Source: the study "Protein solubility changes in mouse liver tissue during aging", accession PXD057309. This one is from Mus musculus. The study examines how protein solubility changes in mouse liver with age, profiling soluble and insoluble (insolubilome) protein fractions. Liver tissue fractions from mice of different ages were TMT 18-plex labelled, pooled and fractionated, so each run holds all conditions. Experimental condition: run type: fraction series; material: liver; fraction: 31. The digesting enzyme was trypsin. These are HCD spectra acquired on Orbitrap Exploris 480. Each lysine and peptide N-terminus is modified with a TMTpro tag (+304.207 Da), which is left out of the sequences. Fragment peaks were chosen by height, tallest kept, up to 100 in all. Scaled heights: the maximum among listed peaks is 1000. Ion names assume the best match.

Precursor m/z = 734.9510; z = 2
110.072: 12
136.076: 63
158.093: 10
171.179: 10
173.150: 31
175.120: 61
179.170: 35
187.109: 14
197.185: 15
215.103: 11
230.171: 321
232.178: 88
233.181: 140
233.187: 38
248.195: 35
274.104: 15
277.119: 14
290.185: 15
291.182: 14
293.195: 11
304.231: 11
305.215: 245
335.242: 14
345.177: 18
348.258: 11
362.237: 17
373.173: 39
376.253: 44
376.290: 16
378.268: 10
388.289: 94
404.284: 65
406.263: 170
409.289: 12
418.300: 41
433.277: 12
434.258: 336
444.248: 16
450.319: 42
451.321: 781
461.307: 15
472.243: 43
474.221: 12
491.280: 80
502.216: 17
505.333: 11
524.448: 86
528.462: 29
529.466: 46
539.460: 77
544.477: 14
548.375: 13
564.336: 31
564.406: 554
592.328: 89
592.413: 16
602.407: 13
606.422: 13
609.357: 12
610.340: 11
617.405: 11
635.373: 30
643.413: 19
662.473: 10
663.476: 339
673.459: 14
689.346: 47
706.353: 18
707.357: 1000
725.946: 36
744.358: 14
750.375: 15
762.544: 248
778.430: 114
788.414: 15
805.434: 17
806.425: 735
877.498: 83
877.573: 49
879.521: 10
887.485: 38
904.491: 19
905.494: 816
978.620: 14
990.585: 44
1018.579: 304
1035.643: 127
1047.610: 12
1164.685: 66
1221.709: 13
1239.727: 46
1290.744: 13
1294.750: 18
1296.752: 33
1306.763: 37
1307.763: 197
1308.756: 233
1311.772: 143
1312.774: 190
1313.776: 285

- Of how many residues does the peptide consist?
  Length: 8 residues.

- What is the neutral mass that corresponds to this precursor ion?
  Evaluating 2 × (m/z − 1.00728) gives 1467.887 Da.

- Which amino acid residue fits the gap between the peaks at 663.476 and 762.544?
  Between the peaks lies a gap of 99.068, matching valine (V), for which the residue mass is 99.068.

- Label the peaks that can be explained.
  b4 at 707.357, b6 at 905.494, y1 at 451.321, b5 at 806.425, y2 at 564.406, y3 at 663.476, b1 at 434.258, b7 at 1018.579, y4 at 762.544, tag ion at 305.215, a1 at 406.263, y7 at 1035.643, a5 at 778.430, b3 at 592.328, a6 at 877.498, b2 at 491.280, y5 at 877.573, b4-18 at 689.346, a7 at 990.585, int. GTDV at 373.173, b6-18 at 887.485, precursor-18(2+) at 725.946, a3 at 564.336, int. GTD at 274.104, b5-18 at 788.414, y6 at 978.620, int. DV-28 at 187.109, int. DV at 215.103

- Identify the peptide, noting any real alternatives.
  EGTDVVIK, 0.99

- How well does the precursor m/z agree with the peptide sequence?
  m/z (calc) = 734.9470; error = +5.5 ppm.

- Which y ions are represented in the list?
  y1, y2, y3, y4, y5, y6 and y7.

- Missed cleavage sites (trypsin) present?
  Zero missed sites.

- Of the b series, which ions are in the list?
  b1, b2, b3, b4, b5, b6 and b7.